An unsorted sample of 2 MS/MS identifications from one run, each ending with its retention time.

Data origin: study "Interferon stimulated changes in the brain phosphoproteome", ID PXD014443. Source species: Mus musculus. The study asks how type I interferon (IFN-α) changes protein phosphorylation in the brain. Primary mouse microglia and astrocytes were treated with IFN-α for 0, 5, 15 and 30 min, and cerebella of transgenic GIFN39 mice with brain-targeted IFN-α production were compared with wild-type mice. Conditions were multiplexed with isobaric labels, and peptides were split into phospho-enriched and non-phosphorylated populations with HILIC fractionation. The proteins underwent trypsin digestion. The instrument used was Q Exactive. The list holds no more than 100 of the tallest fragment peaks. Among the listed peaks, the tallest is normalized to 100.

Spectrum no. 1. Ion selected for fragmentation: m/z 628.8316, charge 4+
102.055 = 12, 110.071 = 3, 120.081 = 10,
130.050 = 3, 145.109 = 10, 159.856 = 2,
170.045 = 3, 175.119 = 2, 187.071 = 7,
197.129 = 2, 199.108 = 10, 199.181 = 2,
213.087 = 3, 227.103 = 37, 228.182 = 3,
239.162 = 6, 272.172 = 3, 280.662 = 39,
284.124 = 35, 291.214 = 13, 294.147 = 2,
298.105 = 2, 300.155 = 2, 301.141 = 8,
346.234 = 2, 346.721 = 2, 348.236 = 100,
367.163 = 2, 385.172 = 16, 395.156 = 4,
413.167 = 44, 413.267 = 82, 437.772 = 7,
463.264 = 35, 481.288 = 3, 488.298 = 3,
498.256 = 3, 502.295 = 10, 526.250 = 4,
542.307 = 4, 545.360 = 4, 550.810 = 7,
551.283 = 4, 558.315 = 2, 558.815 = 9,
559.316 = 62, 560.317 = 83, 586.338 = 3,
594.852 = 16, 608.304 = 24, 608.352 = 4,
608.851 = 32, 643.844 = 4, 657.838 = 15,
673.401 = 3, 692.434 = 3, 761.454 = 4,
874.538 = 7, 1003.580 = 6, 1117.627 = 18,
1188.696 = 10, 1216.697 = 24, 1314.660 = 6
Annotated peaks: 291.21 [y1], 348.24 [y2], 463.26 [y3], 560.32 [y4], 280.66 [y4^2], 673.40 [y5], 545.36 [b2], 692.43 [b3], 346.72 [b3^2], 551.28 [b6^2], 608.30 [b7^2], 1314.66 [b8], 657.84 [b8^2], 542.31 [y4-H2O], 761.45 [b4-H3PO4], 874.54 [b5-H3PO4], 437.77 [b5-H3PO4^2], 1003.58 [b6-H3PO4], 502.30 [b6-H3PO4^2], 1117.63 [b7-H3PO4], 559.32 [b7-H3PO4^2], 1216.70 [b8-H3PO4], 608.85 [b8-H3PO4^2], 187.07 [internal EG], 197.13 [internal VP], 199.11 [internal PE-CO], 213.09 [internal PD], 227.10 [internal PE], 284.12 [internal PEG], 300.16 [internal GEL], 413.17 [internal PEGE], 526.25 [internal PEGEL], 102.06 [Imm-E], 120.08 [Imm-F], 145.11 [intact tag]
What it could be:
  [+144.1021]-K[+144.1021]QFS[+79.9663]LENVPEGELLPDGK[+144.1021]	99%
RT: 128.9 min

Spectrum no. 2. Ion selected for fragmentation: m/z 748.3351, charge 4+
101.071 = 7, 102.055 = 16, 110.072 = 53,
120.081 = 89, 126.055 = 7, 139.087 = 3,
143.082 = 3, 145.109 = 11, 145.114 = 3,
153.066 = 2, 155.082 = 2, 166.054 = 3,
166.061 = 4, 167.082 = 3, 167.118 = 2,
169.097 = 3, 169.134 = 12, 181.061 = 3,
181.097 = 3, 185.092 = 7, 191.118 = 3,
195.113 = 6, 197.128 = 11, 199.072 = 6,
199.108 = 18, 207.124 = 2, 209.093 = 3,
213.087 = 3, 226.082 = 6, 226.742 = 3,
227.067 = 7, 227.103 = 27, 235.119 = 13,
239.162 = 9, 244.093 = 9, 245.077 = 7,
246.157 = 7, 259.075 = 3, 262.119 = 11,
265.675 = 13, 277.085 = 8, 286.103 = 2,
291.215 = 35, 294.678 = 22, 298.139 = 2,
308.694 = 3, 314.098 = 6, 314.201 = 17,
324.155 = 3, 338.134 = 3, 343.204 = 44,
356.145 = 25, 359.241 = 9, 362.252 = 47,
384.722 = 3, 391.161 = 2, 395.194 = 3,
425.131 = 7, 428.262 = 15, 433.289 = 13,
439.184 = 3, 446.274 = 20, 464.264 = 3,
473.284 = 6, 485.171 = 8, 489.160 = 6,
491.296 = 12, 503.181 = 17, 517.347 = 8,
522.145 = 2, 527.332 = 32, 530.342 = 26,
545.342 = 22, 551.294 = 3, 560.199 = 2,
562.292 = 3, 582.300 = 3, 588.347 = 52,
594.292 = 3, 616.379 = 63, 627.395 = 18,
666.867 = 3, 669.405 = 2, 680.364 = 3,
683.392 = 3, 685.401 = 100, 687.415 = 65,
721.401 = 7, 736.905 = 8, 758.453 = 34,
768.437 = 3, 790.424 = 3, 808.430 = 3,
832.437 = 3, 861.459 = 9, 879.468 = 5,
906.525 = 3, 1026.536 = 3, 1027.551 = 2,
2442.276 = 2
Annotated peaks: 291.22 [y1], 362.25 [y2], 491.30 [y3], 588.35 [y4], 294.68 [y4^2], 685.40 [y5], 343.20 [y5^2], 832.44 [y6], 594.29 [y9^2], 246.16 [b1], 359.24 [b2], 446.27 [b3], 545.34 [b4], 616.38 [b5], 687.42 [b6], 758.45 [b7], 473.28 [y3-H2O], 768.44 [y6-CH4SO], 562.29 [y9-CH4SO^2], 428.26 [b3-H2O], 527.33 [b4-H2O], 669.41 [b6-H2O], 517.35 [a4], 143.08 [internal AA], 167.12 [internal PP-CO], 195.11 [internal PP], 199.11 [internal EP-CO], 209.09 [internal EP-H2O], 226.08 [internal NE-H2O], 227.07 [internal ED-H2O], 227.10 [internal EP], 244.09 [internal NE], 245.08 [internal ED], 259.08 [internal EM[+15.9949]-H2O], 262.12 [internal FN], 277.09 [internal EM[+15.9949]], 298.14 [internal PEA], 324.16 [internal PPE], 338.13 [internal EPE-H2O], 356.15 [internal EPE], 391.16 [internal FNE], 395.19 [internal PPEA], 503.18 [internal PEEM[+15.9949]], 102.06 [Imm-E], 120.08 [Imm-F], 145.11 [intact tag]
What it could be:
  [+144.1021]-TLSVAAAFNEDEDS[+79.9663]EPEEM[+15.9949]PPEAK[+144.1021]	99%
RT: 126.8 min